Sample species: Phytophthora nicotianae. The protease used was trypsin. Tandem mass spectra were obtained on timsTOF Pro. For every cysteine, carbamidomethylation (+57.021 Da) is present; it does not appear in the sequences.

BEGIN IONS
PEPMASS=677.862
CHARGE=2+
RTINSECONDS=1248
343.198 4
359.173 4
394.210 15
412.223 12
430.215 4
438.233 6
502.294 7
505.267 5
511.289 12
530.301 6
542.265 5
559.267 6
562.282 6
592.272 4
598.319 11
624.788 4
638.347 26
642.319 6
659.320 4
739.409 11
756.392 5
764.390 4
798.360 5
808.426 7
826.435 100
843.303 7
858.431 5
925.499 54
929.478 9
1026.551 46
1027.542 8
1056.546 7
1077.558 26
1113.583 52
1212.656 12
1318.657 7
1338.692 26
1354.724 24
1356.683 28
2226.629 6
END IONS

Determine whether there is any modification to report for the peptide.
Nope.

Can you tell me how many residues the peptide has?
The peptide is 14 residues long.

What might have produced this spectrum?
AAVSTVSTTVGFSK
Est. probability: 99%

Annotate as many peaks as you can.
438.233: y4+ | 638.347: y6+ | 739.409: y7+ | 826.435: y8+ | 925.499: y9+ | 1026.551: y10+ | 1113.583: y11+ | 1212.656: y12+ | 808.426: y8-H2O+ | 505.267: y10-NH3++ | 412.223: b5-H2O+ | 511.289: b6-H2O+ | 598.319: b7-H2O+ | 1354.724: precursor+

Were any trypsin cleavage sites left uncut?
No missed cleavages.

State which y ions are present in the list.
y4, y6, y7, y8, y9, y10, y11 and y12.